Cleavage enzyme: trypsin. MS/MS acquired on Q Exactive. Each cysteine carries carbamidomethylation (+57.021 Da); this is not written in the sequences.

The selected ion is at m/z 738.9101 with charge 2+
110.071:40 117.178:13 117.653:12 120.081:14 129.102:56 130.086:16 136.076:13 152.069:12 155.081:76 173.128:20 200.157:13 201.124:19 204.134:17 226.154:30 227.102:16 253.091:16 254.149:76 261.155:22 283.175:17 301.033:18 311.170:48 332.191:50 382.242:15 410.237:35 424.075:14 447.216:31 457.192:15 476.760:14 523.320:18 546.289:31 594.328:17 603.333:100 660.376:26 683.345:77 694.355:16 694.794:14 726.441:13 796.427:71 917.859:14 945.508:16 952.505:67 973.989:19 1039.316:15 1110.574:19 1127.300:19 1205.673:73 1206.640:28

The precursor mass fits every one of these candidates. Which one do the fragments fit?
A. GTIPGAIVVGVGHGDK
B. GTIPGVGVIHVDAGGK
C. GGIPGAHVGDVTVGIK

It's B: GTIPGVGVIHVDAGGK. b and y ions matched to peaks: 2 for A, 10 for B and 0 for C.

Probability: 0.99
Peak annotations: y2 (204.13), y3 (261.16), y4 (332.19), y5 (447.22), y6 (546.29), y7 (683.35), y8 (796.43), y10^2+ (476.76), y13 (1205.67), y13^2+ (603.33), y1-H2O (129.10), y1-NH3 (130.09), y13-H2O^2+ (594.33), b3-H2O (254.15), internal PG (155.08), internal PGVG (311.17), internal PGVGV (410.24), internal PGVGVI (523.32), immonium H (110.07)